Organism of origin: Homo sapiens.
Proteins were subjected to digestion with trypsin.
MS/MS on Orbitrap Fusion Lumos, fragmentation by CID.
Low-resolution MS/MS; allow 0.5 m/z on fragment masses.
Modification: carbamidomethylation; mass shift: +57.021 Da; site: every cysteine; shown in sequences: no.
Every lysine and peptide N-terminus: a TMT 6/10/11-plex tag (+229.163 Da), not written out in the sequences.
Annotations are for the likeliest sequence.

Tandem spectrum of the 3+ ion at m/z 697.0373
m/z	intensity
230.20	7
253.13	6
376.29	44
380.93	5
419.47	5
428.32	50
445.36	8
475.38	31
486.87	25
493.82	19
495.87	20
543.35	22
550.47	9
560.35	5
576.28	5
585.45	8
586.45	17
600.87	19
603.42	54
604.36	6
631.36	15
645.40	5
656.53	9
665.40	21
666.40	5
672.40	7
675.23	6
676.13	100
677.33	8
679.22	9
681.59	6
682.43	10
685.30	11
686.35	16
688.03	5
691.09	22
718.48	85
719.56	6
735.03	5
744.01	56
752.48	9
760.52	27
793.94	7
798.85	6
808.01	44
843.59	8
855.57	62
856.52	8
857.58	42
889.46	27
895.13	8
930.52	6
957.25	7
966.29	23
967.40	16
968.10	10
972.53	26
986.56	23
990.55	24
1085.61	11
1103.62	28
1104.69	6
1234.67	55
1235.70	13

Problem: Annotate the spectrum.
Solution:
* 718.48 = y4
* 855.57 = y5
* 744.01 = b12^2
* 1234.67 = b10
* 603.42 = y3
* 428.32 = y5^2
* 376.29 = y1
* 808.01 = b13^2
* 857.58 = b14^2
* 475.38 = y2
* 1103.62 = b9
* 889.46 = b7
* 760.52 = b6
* 972.53 = b8-H2O
* 486.87 = b8-H2O^2 or y10^3
* 990.55 = b8
* 986.56 = y6
* 543.35 = b9-H2O^2 or b4-NH3
* 691.09 = prec-H2O^3
* 665.40 = y9^2
* 495.87 = b8^2
* 493.82 = y6^2
* 600.87 = y8^2
* 586.45 = y3-NH3
* 686.35 = b11^2
* 631.36 = b5
* 1235.70 = b10 13C
* 1085.61 = b9-H2O
* 550.47 = y7^2
* 656.53 = y9-H2O^2
* 445.36 = b7^2
* 585.45 = y3-H2O
* 895.13 = y14^2
* 856.52 = y5 13C
* 793.94 = y12^2
* 604.36 = y3 13C
* 719.56 = y4 13C
* 1104.69 = b9 13C
* 735.03 = b12-H2O^2
* 560.35 = b4

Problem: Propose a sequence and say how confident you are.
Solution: ATTGAEETLMHDQVK 0.99